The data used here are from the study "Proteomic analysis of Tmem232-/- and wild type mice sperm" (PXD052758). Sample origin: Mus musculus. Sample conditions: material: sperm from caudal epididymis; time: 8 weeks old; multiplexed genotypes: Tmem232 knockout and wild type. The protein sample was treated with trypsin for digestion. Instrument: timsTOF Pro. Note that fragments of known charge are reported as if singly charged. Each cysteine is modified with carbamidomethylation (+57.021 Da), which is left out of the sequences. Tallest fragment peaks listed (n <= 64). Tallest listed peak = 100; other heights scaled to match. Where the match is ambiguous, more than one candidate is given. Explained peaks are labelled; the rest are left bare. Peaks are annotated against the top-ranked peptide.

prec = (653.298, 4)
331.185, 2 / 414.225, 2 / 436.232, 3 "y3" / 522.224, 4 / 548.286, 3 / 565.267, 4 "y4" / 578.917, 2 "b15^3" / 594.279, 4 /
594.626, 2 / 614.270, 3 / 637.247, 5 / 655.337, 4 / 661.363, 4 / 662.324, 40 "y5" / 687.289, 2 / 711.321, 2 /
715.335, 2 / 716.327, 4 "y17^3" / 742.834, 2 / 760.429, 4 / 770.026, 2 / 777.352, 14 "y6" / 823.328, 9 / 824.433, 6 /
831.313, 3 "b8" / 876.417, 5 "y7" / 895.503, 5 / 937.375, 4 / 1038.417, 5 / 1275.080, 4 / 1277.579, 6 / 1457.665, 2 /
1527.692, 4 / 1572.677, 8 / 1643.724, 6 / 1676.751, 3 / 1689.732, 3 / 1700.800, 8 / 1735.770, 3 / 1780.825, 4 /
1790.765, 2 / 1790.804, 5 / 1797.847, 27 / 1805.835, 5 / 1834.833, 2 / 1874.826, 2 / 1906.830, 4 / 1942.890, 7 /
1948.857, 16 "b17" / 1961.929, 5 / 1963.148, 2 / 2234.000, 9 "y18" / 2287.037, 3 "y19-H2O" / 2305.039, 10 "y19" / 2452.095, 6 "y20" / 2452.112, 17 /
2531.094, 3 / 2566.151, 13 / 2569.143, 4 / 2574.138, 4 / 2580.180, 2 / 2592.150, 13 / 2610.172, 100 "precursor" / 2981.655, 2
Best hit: GTFASLSELHCDKLHVDPENFR with a calcium ion in place of two protons (+37.947 Da) (unlocalised) [40%]
Observed mass: 2609.163 Da